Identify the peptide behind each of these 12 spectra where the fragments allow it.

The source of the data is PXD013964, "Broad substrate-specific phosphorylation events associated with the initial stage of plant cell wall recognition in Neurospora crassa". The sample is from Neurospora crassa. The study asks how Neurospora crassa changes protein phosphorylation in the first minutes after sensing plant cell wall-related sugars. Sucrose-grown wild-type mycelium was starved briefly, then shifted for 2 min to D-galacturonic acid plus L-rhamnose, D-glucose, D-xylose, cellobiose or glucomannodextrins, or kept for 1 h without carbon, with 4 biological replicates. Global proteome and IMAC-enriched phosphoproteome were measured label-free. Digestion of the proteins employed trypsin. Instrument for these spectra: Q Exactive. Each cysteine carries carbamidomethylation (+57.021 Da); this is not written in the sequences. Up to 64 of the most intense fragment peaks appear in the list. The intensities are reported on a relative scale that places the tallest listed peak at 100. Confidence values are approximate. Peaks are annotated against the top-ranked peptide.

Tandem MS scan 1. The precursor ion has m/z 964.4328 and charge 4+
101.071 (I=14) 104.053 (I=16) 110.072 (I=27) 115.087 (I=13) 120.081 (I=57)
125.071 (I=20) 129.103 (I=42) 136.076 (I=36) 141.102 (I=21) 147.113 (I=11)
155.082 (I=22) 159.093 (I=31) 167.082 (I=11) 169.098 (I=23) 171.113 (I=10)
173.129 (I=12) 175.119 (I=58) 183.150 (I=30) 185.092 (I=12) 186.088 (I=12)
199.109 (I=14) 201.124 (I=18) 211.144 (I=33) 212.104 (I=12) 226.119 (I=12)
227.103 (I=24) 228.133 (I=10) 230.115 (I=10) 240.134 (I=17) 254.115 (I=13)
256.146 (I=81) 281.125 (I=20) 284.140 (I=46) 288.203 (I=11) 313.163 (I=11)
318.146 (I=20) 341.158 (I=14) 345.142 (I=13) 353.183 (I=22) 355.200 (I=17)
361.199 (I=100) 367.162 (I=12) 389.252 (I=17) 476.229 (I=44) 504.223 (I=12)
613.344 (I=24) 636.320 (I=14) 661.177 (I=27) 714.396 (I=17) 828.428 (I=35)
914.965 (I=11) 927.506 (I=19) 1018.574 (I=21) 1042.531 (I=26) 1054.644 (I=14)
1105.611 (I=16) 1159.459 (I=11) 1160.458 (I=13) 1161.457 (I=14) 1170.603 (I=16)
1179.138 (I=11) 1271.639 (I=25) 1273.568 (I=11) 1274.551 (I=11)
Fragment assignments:
175.119	y1
288.203	y2
389.252	y3
613.344	y5
714.396	y6
828.428	y7
927.506	y8
1042.531	y9
1170.603	y10
1271.639	y11
636.320	y11^2
1273.568	y23^2
318.146	b3
504.223	b4
476.229	a4
345.142	internal-TQD
355.200	internal-PEK
101.071	Q immonium
104.053	M immonium
110.072	H immonium
120.081	F immonium
136.076	Y immonium
159.093	W immonium
Possible sequences:
  YGPWPSS(ph)VPEKFGLESSS(ph)LGMSVTQDVNTSHTLR via the M+1 peak, speculative, 15%
  YGPWPSS(ph)VPEKFGLES(ph)SSLGMSVTQDVNTSHTLR via the M+1 peak, speculative, 10%
  YGPWPSS(ph)VPEKFGLESS(ph)SLGMSVTQDVNTSHTLR via the M+1 peak, speculative, 10%
  YGPWPS(ph)SVPEKFGLESSS(ph)LGMSVTQDVNTSHTLR via the M+1 peak, speculative, 10%
  something unlisted, tentative, 55%
The site of the modification is ambiguous.

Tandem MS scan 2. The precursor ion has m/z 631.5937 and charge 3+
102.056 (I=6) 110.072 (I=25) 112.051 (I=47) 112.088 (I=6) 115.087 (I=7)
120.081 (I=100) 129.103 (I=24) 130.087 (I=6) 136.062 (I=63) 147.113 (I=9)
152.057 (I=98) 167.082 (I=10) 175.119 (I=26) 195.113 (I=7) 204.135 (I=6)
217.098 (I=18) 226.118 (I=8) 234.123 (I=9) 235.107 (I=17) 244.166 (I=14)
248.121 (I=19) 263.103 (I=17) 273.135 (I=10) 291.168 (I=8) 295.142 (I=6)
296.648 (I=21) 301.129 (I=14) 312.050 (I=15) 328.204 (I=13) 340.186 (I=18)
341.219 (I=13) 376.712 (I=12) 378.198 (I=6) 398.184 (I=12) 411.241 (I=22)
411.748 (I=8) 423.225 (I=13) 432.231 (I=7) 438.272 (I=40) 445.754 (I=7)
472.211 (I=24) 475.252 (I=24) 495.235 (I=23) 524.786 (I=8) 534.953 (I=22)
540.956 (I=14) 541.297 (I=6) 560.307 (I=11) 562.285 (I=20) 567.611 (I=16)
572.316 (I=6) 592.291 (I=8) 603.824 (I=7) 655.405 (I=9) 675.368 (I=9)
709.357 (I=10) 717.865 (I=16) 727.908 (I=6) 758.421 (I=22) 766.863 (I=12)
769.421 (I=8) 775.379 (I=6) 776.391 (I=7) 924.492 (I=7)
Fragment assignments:
147.113	y1
204.135	y2
291.168	y3
378.198	y4
475.252	y5
562.285	y6
675.368	y7
472.211	y9^2
129.103	y1-H2O
130.087	y1-NH3
273.135	y6-NH3^2
423.225	y9-H3PO4^2
110.072	H immonium
Possible sequences:
  LGS(ph)SHSNADS(ph)TLSPSSGK via the M+1 peak, speculative, 15%
  LGSS(ph)HSNADS(ph)TLSPSSGK via the M+1 peak, speculative, 15%
  LGSSHS(ph)NADS(ph)TLSPSSGK via the M+1 peak, speculative, 10%
  LGS(ph)SHSNADST(ph)LSPSSGK via the M+1 peak, speculative, 10%
  something unlisted, tentative, 50%
The site of the modification is ambiguous.

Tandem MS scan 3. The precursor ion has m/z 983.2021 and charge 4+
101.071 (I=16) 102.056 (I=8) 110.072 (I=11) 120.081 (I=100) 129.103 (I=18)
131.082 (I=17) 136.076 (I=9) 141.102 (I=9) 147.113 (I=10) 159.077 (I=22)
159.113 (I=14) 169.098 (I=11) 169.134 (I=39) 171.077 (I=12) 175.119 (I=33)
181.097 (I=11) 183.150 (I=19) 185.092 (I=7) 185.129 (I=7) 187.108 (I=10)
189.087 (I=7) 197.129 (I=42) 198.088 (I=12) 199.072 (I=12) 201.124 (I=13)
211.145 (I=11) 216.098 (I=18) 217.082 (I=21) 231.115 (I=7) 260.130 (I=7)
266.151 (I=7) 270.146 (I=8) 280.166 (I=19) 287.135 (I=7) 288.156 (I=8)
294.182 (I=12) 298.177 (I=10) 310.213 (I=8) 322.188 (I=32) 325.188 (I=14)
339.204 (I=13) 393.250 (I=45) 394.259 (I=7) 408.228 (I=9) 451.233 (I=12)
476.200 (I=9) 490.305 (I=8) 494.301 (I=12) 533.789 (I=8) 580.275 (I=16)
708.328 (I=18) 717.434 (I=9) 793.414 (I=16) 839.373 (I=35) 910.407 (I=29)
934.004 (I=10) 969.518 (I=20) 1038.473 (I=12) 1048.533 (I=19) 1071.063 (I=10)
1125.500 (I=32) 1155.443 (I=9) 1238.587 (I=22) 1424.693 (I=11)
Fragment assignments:
175.119	y1
322.188	y2
451.233	y3
580.275	y4
708.328	y5
839.373	y6
910.407	y7
1038.473	y8
1125.500	y9
1238.587	y10
1424.693	y12
159.077	b2
476.200	b5
1155.443	b11
1071.063	y19-H3PO4^2
131.082	a2
159.113	internal-SV-CO
169.098	internal-SV-H2O
169.134	internal-PV-CO
171.077	internal-TS-H2O
187.108	internal-SV
189.087	internal-TS
197.129	internal-PV
198.088	internal-QS-H2O
199.072	internal-TD-H2O
201.124	internal-VT
216.098	internal-QS
217.082	internal-TD
270.146	internal-TSV-H2O
280.166	internal-VTP-H2O
287.135	internal-SQA
288.156	internal-TSV
298.177	internal-VTP
310.213	internal-PVL
325.188	internal-PVQ
101.071	Q immonium
102.056	E immonium
120.081	F immonium
Possible sequences:
  SATDTSNFDSEFTSVTPVLT(ph)PVQSVLSQAMQEEFR via the M+1 peak, tentative, 45%
  SATDTSNFDSEFTSVT(ph)PVLTPVQSVLSQAMQEEFR via the M+1 peak, speculative, 20%
  SATDTSNFDSEFTS(ph)VTPVLTPVQSVLSQAMQEEFR via the M+1 peak, speculative, 10%
  SATDTSNFDSEFT(ph)SVTPVLTPVQSVLSQAMQEEFR via the M+1 peak, speculative, 5%
  something unlisted, speculative, 20%
The site of the modification is ambiguous.

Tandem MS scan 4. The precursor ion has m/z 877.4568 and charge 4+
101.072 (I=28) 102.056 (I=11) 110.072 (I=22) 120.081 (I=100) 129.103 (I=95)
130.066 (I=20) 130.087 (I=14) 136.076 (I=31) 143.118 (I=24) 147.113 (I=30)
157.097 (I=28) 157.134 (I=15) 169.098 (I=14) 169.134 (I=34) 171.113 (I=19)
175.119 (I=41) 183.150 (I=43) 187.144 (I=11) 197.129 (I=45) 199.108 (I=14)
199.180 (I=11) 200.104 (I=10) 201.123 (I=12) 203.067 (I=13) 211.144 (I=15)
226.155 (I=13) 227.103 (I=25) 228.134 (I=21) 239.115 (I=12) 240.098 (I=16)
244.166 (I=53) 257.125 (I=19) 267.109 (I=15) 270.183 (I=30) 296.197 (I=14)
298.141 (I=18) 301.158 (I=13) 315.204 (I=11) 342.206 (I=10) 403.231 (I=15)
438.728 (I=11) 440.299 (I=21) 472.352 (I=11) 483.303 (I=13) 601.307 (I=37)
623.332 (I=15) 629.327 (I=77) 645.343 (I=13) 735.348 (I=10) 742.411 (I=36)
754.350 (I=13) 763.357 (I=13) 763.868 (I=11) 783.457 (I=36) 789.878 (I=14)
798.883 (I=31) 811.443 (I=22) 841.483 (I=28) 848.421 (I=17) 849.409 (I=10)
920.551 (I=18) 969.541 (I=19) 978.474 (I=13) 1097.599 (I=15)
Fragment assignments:
175.119	y1
403.231	y3
629.327	y5
742.411	y6
841.483	y7
969.541	y8
1097.599	y9
267.109	b2
763.357	b14^2
798.883	b15^2
848.421	b16^2
735.348	b7-H3PO4
978.474	b9-H3PO4
754.350	b14-H2O^2
789.878	b15-H2O^2
102.056	a1
239.115	a2
228.134	internal-VGA
296.197	internal-PVV
101.072	Q immonium
110.072	H immonium
120.081	F immonium
Possible sequences:
  EHS(ph)LSQARSPPVVGAVFAAPVVQQQVIPEVER via the M+2 peak, tentative, 50%
  EHSLSQARS(ph)PPVVGAVFAAPVVQQQVIPEVER via the M+2 peak, speculative, 25%
  EHSLS(ph)QARSPPVVGAVFAAPVVQQQVIPEVER via the M+2 peak, speculative, 15%
The site of the modification is ambiguous.

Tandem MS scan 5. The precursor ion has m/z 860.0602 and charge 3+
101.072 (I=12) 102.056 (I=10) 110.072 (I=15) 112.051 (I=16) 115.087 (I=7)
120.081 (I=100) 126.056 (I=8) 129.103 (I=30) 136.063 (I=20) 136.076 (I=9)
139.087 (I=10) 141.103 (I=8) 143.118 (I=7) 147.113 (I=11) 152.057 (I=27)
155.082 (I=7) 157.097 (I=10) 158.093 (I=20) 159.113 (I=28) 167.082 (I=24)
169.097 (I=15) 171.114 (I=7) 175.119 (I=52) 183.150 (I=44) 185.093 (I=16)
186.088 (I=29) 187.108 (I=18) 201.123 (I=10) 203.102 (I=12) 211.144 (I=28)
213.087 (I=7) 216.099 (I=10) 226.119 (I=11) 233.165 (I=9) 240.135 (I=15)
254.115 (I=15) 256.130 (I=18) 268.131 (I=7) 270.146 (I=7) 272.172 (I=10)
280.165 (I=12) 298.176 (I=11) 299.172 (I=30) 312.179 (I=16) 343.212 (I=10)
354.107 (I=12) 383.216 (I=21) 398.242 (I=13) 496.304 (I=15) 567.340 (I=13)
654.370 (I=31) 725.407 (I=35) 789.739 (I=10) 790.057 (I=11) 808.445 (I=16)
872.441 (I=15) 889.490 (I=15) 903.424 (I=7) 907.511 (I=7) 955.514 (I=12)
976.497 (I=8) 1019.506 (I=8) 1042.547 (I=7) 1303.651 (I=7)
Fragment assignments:
175.119	y1
312.179	y2
383.216	y3
496.304	y4
567.340	y5
654.370	y6
725.407	y7
872.441	y8
1019.506	y9
187.108	b2
354.107	b3
158.093	y1-NH3
808.445	y8-CH4SO
955.514	y9-CH4SO
1042.547	y10-CH4SO
1303.651	y13-CH4SO
169.097	b2-H2O
256.130	b3-H3PO4
903.424	b9-H3PO4
159.113	a2
157.097	internal-PS-CO
167.082	internal-PS-H2O
183.150	internal-PI-CO
185.093	internal-PS
201.123	internal-IS
211.144	internal-PI
216.099	internal-QS
280.165	internal-SPI-H2O
298.176	internal-SPI
101.072	Q immonium
110.072	H immonium
120.081	F immonium
Possible sequences:
  SVS(ph)PSTFQSPISSSSFM(ox)ASALAHR, tentative, 50%
  SVSPSTFQS(ph)PISSSSFM(ox)ASALAHR, speculative, 15%
  SVSPSTFQSPISS(ph)SSFM(ox)ASALAHR, speculative, 5%
  SVSPSTFQSPIS(ph)SSSFM(ox)ASALAHR, speculative, 5%
  something unlisted, speculative, 25%
The site of the modification is ambiguous.

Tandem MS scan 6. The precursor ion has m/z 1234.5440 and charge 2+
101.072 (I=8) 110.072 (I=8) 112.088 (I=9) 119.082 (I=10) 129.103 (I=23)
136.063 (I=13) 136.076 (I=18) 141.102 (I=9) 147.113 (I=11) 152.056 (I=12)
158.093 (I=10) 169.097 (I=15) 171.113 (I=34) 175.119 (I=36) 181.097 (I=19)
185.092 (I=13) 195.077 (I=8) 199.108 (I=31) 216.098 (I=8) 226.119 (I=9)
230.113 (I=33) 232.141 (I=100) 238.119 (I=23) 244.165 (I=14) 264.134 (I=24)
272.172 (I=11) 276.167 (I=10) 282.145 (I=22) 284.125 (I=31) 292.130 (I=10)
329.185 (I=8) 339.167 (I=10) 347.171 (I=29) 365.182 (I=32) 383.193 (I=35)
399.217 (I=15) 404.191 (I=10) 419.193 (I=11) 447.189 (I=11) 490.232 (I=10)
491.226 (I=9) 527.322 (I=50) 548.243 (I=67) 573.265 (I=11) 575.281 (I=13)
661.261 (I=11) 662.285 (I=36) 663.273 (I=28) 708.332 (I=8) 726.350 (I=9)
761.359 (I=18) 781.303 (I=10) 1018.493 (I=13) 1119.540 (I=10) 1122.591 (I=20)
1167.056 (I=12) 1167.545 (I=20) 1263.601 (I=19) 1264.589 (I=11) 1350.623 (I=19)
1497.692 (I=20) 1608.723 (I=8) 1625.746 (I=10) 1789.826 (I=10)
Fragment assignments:
175.119	y1
232.141	y2
347.171	y3
404.191	y4
491.226	y5
548.243	y6
662.285	y7
761.359	y8
1018.493	y11
1119.540	y12
1263.601	y14
1350.623	y15
1497.692	y16
1625.746	y17
199.108	b2
158.093	y1-NH3
181.097	b2-H2O
282.145	b3-H2O
383.193	b4-H3PO4
661.261	b6-H2O
171.113	a2
264.134	internal-YQ-CO
292.130	internal-YQ
490.232	internal-PTYQ
101.072	Q immonium
112.088	R-NH3 immonium
136.076	Y immonium
Possible sequences:
  TPTT(ph)PTYQFSGSTGSLVNGSGDGR via the M+1 peak, tentative, 40%
  TPT(ph)TPTYQFSGSTGSLVNGSGDGR via the M+1 peak, tentative, 40%
  T(ph)PTTPTYQFSGSTGSLVNGSGDGR via the M+1 peak, speculative, 15%
The site of the modification is ambiguous.

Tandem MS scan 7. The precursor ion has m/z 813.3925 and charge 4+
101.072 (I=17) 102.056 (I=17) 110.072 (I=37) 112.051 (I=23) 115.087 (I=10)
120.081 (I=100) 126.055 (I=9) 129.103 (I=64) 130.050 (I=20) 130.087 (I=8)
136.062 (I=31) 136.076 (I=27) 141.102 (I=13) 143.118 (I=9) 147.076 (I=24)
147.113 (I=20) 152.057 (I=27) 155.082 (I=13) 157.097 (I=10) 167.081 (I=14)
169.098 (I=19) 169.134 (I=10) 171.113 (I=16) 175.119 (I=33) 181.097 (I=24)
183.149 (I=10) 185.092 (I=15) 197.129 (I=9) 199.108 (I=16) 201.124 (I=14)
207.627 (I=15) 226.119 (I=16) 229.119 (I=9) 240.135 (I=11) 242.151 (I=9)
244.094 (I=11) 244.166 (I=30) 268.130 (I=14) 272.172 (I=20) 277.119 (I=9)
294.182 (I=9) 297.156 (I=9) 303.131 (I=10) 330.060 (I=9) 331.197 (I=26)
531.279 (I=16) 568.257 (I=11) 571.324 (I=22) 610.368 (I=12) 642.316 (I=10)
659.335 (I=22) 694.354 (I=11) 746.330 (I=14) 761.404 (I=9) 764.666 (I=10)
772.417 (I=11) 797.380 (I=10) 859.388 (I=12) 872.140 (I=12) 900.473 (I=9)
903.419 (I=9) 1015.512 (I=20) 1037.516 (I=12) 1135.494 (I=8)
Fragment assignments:
147.113	y1
244.166	y2
331.197	y3
531.279	y5
659.335	y6
772.417	y7
900.473	y8
1015.512	y9
859.388	b8
1135.494	b10
568.257	b10^2
129.103	y1-H2O
130.087	y1-NH3
157.097	y3-H2O^2
642.316	y6-NH3
761.404	b8-H3PO4
1037.516	b10-H3PO4
242.151	internal-AGL
303.131	internal-TSN
101.072	Q immonium
102.056	E immonium
110.072	H immonium
120.081	F immonium
Possible sequences:
  KHS(ph)ANAGLFEPTLPSTSTSNLDQIQAESPK via the M+2 peak, fair, 80%
  KHS(ph)ANAGLFEPTLPSTSTSN(deam)LDQIQAESPK via the M+1 peak, speculative, 5%
Either deamidation, or the instrument picked a heavier isotope.

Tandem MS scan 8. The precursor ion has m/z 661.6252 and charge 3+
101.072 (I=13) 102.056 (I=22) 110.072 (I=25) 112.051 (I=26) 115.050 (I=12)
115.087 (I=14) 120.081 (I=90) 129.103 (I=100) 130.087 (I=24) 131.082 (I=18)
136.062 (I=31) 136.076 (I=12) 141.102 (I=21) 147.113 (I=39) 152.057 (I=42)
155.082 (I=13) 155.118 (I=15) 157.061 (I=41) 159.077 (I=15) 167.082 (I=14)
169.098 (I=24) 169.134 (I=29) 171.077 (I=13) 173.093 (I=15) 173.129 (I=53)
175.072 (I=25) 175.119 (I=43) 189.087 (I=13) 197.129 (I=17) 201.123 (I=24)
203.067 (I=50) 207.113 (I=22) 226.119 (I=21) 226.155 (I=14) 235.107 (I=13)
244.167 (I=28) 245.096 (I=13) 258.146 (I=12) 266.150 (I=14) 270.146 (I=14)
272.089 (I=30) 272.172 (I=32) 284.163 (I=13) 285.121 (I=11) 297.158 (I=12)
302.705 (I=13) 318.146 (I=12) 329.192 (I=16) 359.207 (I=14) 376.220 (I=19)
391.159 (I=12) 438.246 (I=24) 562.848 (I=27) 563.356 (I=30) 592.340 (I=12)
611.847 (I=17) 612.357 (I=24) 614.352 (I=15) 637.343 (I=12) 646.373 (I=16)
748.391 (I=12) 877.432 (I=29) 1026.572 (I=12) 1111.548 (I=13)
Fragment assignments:
147.113	y1
376.220	y4
748.391	y7
877.432	y8
203.067	b2
129.103	y1-H2O
130.087	y1-NH3
201.123	y2-NH3
272.089	b3-H2O
175.072	a2
102.056	E immonium
120.081	F immonium
Possible sequences:
  SDSFTSIS(ph)SIEDEKASAK via the M+1 peak, speculative, 20%
  SDS(ph)FTSISSIEDEKASAK via the M+1 peak, speculative, 15%
  SDSFTS(ph)ISSIEDEKASAK via the M+1 peak, speculative, 15%
  SDSFTSISS(ph)IEDEKASAK via the M+1 peak, speculative, 15%
  something unlisted, speculative, 35%
The site of the modification is ambiguous.

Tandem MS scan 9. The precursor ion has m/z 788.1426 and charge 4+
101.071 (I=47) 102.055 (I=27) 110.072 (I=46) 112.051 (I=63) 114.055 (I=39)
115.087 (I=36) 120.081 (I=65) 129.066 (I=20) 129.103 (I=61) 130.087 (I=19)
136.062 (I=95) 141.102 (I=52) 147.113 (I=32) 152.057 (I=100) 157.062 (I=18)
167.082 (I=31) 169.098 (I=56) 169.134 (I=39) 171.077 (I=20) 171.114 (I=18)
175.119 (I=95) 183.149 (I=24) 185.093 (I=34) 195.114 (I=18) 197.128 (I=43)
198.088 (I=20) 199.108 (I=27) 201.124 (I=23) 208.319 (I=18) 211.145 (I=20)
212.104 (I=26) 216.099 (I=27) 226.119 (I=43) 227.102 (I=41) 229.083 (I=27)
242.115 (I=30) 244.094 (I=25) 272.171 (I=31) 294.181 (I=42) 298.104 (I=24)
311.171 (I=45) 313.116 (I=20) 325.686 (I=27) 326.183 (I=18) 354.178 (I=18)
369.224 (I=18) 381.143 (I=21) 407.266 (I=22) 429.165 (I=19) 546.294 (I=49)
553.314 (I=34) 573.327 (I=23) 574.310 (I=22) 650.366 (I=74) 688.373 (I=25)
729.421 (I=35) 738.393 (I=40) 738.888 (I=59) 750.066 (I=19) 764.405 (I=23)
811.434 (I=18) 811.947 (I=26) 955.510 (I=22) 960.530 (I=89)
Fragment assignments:
175.119	y1
272.171	y2
369.224	y3
553.314	y5
650.366	y6
325.686	y6^2
764.405	y7
960.530	y9
429.165	b4
101.071	Q immonium
102.055	E immonium
Possible sequences:
  SDPEPQQQS(ph)PPLPSPPVLAAAPVNPPSPPR via the M+2 peak, tentative, 60%
  SDPEPQQQSPPLPS(ph)PPVLAAAPVNPPSPPR via the M+2 peak, speculative, 20%
  something unlisted, speculative, 20%
The site of the modification is ambiguous.

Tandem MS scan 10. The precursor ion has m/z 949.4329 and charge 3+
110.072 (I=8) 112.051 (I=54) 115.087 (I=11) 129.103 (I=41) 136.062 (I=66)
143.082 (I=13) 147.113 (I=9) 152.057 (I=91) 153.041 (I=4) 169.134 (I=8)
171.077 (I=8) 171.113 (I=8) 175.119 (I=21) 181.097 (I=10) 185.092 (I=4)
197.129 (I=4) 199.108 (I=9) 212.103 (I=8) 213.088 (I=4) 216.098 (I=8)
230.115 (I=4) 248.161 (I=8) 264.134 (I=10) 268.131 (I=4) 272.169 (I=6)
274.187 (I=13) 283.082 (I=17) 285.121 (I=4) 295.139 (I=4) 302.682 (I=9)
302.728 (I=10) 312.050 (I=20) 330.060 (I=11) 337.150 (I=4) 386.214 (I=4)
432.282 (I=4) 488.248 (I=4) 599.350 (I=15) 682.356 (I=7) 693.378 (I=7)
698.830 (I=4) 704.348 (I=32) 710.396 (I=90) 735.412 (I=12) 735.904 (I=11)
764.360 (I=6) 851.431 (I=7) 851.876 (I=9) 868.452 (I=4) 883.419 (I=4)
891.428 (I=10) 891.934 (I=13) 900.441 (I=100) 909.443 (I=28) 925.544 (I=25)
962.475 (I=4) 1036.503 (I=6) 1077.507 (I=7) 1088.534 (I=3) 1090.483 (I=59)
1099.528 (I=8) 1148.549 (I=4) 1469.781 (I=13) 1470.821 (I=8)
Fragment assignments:
175.119	y1
274.187	y2
599.350	y5
925.544	y8
1469.781	y14
181.097	b2-CH4SO
Possible sequences:
  M(ox)PPSQSGS(ph)PGSS(ph)VPTSSATPTKPVEVR via the M+2 peak, speculative, 10%
  M(ox)PPSQS(ph)GS(ph)PGSSVPTSSATPTKPVEVR via the M+2 peak, speculative, 10%
  M(ox)PPS(ph)QSGS(ph)PGSSVPTSSATPTKPVEVR via the M+2 peak, speculative, 10%
  M(ox)PPSQSGS(ph)PGS(ph)SVPTSSATPTKPVEVR via the M+2 peak, speculative, 5%
  something unlisted, fair, 65%
The site of the modification is ambiguous.

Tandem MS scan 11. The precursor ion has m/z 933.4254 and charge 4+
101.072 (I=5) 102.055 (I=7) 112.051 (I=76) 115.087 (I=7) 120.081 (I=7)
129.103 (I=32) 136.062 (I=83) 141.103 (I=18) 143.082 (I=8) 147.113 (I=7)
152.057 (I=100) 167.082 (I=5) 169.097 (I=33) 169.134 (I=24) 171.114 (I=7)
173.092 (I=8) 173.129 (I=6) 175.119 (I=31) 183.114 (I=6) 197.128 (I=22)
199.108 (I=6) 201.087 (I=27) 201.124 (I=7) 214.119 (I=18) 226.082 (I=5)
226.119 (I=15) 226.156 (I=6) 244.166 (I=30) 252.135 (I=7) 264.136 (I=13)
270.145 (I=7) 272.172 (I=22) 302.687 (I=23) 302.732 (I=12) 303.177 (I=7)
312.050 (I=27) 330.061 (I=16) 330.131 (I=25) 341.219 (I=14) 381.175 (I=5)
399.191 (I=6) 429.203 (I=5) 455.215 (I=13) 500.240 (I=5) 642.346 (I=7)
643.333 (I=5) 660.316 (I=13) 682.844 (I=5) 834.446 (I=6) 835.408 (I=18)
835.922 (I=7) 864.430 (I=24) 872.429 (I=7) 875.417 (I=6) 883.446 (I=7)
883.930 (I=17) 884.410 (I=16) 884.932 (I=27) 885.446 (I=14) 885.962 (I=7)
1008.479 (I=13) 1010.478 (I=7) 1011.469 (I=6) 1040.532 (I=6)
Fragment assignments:
147.113	y1
244.166	y2
642.346	y6
872.429	y8
1040.532	y10
201.087	b2
330.131	b3
429.203	b4
500.240	b5
129.103	y1-H2O
226.156	y2-H2O
173.092	a2
102.055	E immonium
Possible sequences:
  AEEVAPVEET(ph)PATEEPAAKEEATETPAETPAETPK via the M+1 peak, tentative, 55%
  AEEVAPVEETPATEEPAAKEEATET(ph)PAETPAETPK via the M+1 peak, speculative, 20%
  AEEVAPVEETPAT(ph)EEPAAKEEATETPAETPAETPK via the M+1 peak, speculative, 5%
  something unlisted, speculative, 20%
The site of the modification is ambiguous.

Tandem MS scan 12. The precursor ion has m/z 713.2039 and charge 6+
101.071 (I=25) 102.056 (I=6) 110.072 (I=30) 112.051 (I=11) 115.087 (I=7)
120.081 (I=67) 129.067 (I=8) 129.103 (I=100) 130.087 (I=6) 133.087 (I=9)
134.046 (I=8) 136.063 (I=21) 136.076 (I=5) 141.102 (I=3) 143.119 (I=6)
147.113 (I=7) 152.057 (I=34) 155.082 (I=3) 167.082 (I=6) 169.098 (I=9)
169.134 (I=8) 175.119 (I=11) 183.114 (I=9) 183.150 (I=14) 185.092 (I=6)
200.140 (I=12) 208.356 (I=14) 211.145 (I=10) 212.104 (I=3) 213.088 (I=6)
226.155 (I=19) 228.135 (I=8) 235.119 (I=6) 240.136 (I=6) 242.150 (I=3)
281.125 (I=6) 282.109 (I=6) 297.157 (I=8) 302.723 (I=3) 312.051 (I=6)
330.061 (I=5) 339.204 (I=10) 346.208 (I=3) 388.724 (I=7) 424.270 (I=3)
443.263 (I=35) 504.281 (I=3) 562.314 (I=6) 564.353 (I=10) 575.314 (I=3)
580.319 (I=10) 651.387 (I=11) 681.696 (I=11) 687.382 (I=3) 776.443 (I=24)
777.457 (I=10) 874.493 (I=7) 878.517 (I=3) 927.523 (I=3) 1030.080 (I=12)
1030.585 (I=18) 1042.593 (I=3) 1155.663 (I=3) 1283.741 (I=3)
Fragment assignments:
147.113	y1
346.208	y3
443.263	y4
580.319	y5
776.443	y7
388.724	y7^2
1030.080	y19^2
129.067	b2
228.135	b3
878.517	b9
129.103	y1-H2O
130.087	y1-NH3
101.071	a2
200.140	a3
297.157	internal-QPA
339.204	internal-PLQ
424.270	internal-PLGR
564.353	internal-PKPLQ
651.387	internal-PKPLQS
110.072	H immonium
120.081	F immonium
1030.585	y19^2 13C
Possible sequences:
  GAVPKPLQSPDS(ph)PNGDDLFAKPLGRPPQQPALQPVHPAQK via the M+1 peak, speculative, 25%
  GAVPKPLQSPDS(ph)PN(deam)GDDLFAKPLGRPPQQPALQPVHPAQK, speculative, 25%
  GAVPKPLQS(ph)PDSPNGDDLFAKPLGRPPQQPALQPVHPAQK via the M+1 peak, speculative, 5%
  something unlisted, tentative, 45%